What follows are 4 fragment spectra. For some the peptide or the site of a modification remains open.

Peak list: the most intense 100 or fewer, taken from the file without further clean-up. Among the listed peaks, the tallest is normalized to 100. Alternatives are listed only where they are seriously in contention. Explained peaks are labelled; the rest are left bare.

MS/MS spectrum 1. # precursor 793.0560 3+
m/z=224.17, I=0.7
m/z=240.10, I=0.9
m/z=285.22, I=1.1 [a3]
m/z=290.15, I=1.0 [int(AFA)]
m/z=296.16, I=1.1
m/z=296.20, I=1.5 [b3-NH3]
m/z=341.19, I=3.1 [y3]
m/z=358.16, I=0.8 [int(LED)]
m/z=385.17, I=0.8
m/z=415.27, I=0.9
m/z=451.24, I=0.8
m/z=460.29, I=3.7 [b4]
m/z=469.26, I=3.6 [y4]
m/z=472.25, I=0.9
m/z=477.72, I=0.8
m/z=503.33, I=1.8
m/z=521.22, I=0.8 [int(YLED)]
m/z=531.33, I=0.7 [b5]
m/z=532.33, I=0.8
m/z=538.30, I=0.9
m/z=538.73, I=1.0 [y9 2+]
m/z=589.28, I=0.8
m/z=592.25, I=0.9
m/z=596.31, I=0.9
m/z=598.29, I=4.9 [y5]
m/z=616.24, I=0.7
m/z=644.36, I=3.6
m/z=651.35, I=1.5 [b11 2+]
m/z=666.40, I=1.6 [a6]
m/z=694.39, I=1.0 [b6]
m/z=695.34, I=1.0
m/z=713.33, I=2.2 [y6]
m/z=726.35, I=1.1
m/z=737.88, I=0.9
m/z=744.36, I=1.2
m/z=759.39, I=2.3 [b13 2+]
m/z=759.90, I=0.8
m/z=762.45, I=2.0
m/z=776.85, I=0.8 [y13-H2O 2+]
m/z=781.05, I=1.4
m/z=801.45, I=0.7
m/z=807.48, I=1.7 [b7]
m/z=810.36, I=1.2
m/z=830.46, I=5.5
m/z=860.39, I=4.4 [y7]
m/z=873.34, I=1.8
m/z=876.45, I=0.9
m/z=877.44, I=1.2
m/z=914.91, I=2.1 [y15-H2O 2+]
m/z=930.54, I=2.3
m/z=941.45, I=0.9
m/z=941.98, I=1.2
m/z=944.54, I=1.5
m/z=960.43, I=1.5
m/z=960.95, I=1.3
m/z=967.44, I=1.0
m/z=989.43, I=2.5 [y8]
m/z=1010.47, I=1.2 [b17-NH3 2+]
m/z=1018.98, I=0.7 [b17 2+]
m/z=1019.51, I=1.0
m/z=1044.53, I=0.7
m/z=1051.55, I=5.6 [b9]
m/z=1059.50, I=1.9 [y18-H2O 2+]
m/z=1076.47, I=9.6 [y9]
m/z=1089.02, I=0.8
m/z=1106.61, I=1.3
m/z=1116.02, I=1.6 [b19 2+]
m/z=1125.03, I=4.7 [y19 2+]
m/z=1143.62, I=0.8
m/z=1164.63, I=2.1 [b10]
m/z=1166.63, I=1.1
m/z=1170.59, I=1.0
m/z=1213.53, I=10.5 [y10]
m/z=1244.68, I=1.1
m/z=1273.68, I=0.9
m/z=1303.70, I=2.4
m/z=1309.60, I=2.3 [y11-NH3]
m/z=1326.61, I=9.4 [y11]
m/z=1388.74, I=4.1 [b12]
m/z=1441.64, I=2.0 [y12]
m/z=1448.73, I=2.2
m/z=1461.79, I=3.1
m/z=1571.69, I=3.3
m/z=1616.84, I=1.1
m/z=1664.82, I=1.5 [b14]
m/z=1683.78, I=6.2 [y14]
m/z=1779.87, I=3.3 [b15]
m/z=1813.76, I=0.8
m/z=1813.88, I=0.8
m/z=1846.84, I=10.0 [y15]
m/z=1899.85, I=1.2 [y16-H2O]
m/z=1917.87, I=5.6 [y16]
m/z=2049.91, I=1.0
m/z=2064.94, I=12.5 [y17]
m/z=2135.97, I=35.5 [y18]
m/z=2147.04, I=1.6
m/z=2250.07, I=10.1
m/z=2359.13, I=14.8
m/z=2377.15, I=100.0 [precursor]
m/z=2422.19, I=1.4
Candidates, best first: {"KLAFAYLEDLHSEFDEQHGK": "99%"}
Modified residues: none
Calculated mass: 2376.1386 Da
Bond coverage: 18 of 19
Neutral mass: 2376.146 Da

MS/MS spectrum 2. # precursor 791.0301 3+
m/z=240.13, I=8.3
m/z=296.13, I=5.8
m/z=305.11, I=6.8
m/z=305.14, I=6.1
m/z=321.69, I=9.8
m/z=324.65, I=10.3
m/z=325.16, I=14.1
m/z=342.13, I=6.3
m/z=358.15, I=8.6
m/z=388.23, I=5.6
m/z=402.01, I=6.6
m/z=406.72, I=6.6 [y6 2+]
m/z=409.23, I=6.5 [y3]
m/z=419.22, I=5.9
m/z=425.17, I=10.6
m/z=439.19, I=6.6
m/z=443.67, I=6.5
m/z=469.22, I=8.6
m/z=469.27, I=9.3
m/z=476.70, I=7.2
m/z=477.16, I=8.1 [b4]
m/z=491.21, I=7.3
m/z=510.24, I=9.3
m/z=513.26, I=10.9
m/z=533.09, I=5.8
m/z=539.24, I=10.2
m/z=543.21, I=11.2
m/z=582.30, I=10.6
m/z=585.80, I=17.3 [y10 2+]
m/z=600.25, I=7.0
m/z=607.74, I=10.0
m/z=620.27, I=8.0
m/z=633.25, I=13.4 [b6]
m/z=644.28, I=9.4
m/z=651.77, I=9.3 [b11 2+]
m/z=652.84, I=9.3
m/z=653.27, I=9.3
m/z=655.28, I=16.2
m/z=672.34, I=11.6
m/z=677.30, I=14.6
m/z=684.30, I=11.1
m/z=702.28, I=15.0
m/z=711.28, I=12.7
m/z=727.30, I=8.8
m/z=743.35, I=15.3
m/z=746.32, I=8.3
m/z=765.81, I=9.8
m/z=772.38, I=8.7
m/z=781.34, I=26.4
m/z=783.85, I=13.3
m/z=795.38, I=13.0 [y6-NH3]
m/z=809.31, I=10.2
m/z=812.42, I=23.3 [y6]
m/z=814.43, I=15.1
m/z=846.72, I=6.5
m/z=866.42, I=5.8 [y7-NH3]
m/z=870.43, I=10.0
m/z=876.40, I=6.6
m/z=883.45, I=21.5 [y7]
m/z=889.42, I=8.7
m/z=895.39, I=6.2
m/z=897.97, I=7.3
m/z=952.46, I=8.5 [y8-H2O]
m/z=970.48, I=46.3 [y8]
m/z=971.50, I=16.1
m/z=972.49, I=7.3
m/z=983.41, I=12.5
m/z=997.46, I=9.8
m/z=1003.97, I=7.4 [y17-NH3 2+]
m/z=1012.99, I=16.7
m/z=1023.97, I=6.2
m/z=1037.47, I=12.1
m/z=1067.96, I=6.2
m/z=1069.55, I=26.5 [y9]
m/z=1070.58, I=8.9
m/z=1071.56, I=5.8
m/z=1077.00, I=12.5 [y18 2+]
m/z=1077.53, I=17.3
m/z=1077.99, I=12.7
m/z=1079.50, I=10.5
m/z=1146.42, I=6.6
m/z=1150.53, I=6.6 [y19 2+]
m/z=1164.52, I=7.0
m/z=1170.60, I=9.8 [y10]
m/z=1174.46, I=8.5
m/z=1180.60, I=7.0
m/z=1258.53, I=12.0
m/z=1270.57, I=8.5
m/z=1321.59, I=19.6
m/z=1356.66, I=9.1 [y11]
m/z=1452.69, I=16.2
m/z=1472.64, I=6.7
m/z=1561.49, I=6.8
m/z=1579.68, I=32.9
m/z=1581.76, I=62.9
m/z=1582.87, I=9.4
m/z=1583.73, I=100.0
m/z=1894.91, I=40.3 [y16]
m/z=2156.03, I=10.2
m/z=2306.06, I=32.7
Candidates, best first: {"AM[Oxidation]EEGVNHMWTVSAFQQHPR": "98%"}
Modified residues: oxidation on M2
Calculated mass: 2370.0634 Da
Bond coverage: 11 of 19
Neutral mass: 2370.068 Da

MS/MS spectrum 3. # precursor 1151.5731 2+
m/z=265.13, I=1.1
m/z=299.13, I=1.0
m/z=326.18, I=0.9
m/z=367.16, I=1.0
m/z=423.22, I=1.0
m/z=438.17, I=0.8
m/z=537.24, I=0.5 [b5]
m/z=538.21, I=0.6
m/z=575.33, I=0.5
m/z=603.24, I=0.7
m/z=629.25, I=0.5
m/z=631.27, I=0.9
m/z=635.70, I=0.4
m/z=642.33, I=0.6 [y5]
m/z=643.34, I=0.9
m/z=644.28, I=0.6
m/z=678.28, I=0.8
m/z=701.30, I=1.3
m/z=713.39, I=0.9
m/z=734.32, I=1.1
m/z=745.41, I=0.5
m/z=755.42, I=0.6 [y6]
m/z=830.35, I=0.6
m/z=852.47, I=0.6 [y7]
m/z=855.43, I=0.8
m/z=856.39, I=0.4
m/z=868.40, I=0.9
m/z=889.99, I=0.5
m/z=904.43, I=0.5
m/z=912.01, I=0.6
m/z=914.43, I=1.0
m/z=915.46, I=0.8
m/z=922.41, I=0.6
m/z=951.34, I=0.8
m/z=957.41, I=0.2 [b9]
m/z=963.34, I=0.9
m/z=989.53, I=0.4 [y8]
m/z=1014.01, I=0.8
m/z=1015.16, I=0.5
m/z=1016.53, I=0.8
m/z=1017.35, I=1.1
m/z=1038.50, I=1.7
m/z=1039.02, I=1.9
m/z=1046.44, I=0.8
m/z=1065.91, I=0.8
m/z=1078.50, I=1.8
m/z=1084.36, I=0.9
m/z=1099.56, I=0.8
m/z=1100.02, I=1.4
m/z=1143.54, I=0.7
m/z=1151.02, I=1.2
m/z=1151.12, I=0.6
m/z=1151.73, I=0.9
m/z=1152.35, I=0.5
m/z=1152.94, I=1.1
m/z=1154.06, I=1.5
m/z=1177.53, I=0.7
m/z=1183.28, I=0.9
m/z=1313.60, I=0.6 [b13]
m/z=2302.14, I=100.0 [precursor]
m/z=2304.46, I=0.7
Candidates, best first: {"VQGHDYEAGGSVIHPLNLHMK": "60%", "none of these": "40%"}
Neutral mass: 2301.132 Da

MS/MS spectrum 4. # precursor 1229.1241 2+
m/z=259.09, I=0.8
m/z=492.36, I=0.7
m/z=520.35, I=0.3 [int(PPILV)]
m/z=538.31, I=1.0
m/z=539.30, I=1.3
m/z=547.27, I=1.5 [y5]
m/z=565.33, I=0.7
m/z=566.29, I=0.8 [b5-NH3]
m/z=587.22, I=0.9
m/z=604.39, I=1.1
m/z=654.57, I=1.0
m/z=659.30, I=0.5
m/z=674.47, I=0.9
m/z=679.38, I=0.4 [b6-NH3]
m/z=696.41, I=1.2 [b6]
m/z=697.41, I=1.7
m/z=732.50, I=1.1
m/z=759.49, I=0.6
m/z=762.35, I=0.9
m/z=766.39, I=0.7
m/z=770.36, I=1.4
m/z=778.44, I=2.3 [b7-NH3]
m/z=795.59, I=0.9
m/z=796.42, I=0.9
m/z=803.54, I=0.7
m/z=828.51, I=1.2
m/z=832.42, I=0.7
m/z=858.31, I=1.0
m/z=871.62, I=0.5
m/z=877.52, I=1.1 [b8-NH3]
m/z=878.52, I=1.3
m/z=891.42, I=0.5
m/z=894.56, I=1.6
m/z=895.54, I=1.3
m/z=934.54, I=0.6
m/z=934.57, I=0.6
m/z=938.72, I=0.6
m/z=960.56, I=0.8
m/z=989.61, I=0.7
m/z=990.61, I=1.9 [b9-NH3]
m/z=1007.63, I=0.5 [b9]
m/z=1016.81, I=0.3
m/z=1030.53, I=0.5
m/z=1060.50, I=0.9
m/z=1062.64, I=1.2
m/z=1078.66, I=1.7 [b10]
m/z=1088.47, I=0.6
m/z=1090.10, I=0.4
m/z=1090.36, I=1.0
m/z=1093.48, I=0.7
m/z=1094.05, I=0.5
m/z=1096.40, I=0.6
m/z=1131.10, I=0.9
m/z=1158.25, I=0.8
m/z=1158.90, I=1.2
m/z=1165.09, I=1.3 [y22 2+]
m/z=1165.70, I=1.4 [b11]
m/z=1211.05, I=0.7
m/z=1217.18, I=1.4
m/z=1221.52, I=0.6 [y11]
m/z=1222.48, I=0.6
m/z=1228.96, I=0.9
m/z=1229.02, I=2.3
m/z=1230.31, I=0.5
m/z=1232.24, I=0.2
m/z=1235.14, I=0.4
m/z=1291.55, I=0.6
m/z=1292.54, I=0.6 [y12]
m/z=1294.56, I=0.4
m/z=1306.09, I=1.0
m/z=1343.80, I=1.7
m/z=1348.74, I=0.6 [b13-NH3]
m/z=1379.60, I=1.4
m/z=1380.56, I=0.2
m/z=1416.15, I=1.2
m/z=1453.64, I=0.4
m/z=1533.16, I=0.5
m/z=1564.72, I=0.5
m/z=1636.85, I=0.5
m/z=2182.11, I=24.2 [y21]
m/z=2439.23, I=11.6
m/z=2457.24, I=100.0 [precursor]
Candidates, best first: {"QFPPILVVLASAESEDDVEEAAK": "90%"}
Modified residues: none
Calculated mass: 2456.2323 Da
Bond coverage: 8 of 22
Neutral mass: 2456.234 Da

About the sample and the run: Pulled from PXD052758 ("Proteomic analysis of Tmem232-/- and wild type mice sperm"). The sample was sourced from Mus musculus. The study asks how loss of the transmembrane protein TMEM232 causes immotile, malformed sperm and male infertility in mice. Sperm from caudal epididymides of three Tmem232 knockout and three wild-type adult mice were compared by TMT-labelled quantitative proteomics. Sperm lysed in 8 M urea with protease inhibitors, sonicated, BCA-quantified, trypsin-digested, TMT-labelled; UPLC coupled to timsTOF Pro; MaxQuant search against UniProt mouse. The proteins were cleaved with trypsin. Acquisition instrument: timsTOF Pro. These are deconvoluted peaks, so an ion of higher charge, the precursor included, can appear at its 1+ m/z.